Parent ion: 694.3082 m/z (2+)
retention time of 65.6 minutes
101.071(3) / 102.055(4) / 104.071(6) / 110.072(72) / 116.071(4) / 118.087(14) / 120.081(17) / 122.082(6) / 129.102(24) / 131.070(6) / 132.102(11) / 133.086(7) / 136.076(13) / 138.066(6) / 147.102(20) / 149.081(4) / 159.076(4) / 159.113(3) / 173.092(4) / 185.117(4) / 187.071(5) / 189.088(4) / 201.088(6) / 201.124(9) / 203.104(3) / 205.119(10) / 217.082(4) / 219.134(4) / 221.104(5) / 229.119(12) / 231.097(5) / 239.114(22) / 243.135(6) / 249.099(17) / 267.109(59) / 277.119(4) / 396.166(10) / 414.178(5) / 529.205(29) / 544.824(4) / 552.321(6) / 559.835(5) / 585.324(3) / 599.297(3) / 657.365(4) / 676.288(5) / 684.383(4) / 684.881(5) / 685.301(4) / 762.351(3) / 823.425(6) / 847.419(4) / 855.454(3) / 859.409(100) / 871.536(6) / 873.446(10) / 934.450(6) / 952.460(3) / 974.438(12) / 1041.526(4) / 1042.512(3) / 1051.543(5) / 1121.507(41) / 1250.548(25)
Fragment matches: y4+ (599.30), y5+ (762.35), y6+ (859.41), y7+ (974.44), y8+ (1121.51), y9+ (1250.55), b2+ (267.11), b3+ (414.18), b4+ (529.21), b2-H2O+ (249.10), b3-H2O+ (396.17), a2+ (239.11), precursor-H2O++ (685.30), int EF (277.12), immonium E (102.06), immonium H (110.07), immonium F (120.08), immonium Y (136.08)
Likeliest peptide: HEFDPYFNYR (confident, 99%)
Mods: none; Calculated mass: 1386.5993 Da; Intensity explained: 61%; Backbone bonds with an ion: 6 of 9; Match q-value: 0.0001; Organism: Homo sapiens

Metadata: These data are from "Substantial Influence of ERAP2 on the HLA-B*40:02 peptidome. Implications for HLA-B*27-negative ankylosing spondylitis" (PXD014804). The sample analysed here came from Homo sapiens. The sample: strain: HMy2.C1R transfected with HLA-B*40:02; material: B lymphoblastoid cells; extract: HLA class I-bound peptides (W6/32 immunoaffinity, acid elution). A protease was not used on the sample before the peptides were measured. Tandem mass spectra were obtained on Q Exactive by means of HCD fragmentation.